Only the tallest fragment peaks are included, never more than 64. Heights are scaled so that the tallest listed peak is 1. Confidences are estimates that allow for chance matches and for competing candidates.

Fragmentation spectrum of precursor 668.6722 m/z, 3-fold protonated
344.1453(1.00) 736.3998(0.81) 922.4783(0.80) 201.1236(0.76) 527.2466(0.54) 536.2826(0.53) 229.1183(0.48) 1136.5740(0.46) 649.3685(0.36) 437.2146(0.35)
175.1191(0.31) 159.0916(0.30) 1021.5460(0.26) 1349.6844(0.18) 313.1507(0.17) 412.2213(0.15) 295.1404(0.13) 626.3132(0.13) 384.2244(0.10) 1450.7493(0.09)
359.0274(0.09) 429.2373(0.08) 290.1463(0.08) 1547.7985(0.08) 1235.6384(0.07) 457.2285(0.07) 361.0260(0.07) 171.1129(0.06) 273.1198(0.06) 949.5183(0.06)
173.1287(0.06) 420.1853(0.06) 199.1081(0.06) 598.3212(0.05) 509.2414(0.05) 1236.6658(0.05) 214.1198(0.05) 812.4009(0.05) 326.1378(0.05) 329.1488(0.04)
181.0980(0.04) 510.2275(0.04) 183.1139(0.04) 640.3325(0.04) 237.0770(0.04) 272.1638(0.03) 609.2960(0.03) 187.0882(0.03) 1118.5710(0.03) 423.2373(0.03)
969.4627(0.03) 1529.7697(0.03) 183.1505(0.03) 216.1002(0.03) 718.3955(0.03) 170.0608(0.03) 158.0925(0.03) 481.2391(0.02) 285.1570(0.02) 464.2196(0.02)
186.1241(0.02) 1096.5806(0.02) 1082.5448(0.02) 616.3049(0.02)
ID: DLDIPTNVDVWSLVFDR - 99%
Modified residues: none
Calculated mass: 2003.0000 Da
Error: -2.6 ppm
Explained intensity: 88%
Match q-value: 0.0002
Species: Sordaria macrospora
Neutral mass: 2002.995 Da
Residues the ladder does not order: D1-L2, P5-T6
Fragment ions: 175.1191 y1+; 290.1463 y2+; 437.2146 y3+; 536.2826 y4+; 649.3685 y5+; 736.3998 y6+; 922.4783 y7+; 1021.5460 y8+; 1136.5740 y9+; 1235.6384 y10+; 1349.6844 y11+; 1547.7985 y13+; 229.1183 b2+; 344.1453 b3+; 457.2285 b4+; 1082.5448 b10+; 158.0925 y1-NH3+; 273.1198 y2-NH3+; 420.1853 y3-NH3+; 718.3955 y6-H2O+; 1118.5710 y9-H2O+; 1529.7697 y13-H2O+; 326.1378 b3-H2O+; 201.1236 a2+; 429.2373 a4+; 171.1129 int(PT-CO); 181.0980 int(PT-H2O); 186.1241 int(NV-CO); 199.1081 int(PT); 214.1198 int(NV); 216.1002 int(TN); 295.1404 int(PTN-H2O); 313.1507 int(PTN); 412.2213 int(PTNV); 527.2466 int(PTNVD); 626.3132 int(PTNVDV); 159.0916 immonium W

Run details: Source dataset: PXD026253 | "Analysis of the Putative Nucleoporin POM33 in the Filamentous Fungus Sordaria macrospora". Sample species: Sordaria macrospora. The sample: material: mycelium; medium: biomalt maize medium (BMM), liquid; time: 3 days growth; extract: anti-TagRFP-T pulldown, in-gel tryptic digest. The proteins had been digested by trypsin. For these measurements the instrument was Q Exactive HF. These are deconvoluted peaks, so an ion of higher charge, the precursor included, can appear at its 1+ m/z.